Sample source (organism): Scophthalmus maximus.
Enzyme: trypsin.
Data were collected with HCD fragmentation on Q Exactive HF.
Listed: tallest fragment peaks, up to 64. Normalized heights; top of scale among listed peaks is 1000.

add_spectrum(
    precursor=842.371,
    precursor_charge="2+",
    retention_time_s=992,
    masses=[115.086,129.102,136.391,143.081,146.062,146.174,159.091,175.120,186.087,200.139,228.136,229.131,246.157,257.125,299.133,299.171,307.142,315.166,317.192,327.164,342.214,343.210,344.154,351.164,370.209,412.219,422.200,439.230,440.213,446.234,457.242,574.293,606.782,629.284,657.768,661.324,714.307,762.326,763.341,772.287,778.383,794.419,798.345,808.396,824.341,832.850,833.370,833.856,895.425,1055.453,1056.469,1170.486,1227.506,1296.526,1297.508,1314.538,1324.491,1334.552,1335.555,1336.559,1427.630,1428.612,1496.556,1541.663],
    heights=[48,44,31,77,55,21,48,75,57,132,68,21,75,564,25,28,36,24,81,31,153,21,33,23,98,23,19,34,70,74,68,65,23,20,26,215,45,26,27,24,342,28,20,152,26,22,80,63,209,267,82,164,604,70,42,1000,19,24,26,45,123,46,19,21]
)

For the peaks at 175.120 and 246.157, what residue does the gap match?
gap=71.037; residue=alanine (A); residue mass=71.037

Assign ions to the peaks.
115.086 [a2]; 143.081 [b2]; 175.120 [y1]; 186.087 [internal AN]; 200.139 [internal NL-CO]; 228.136 [internal NL]; 229.131 [a3]; 246.157 [y2]; 257.125 [b3]; 299.171 [internal ANL]; 315.166 [internal NLS]; 317.192 [y3]; 342.214 [a4]; 370.209 [b4]; 439.230 [b5-H2O]; 440.213 [b5-NH3]; 446.234 [y4]; 457.242 [b5]; 574.293 [y5]; 629.284 [b7]; 657.768 [y12^2+]; 661.324 [y6]; 714.307 [y13^2+]; 762.326 [y14-H2O^2+]; 772.287 [b8-NH3]; 798.345 [y15-NH3^2+]; 808.396 [y7]; 833.370 [p-H2O^2+]; 833.856 [p-NH3^2+]; 895.425 [y8]; 1055.453 [y9]; 1170.486 [y10]; 1227.506 [y11]; 1296.526 [y12-H2O]; 1297.508 [y12-NH3]; 1314.538 [y12]; 1427.630 [y13]; 1541.663 [y14]

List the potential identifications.
AANLSGDC(cam)SFSQEAAR (near certain, 99%)

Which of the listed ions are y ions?
y1, y2, y3, y4, y5, y6, y7, y8, y9, y10, y11, y12, y13 and y14.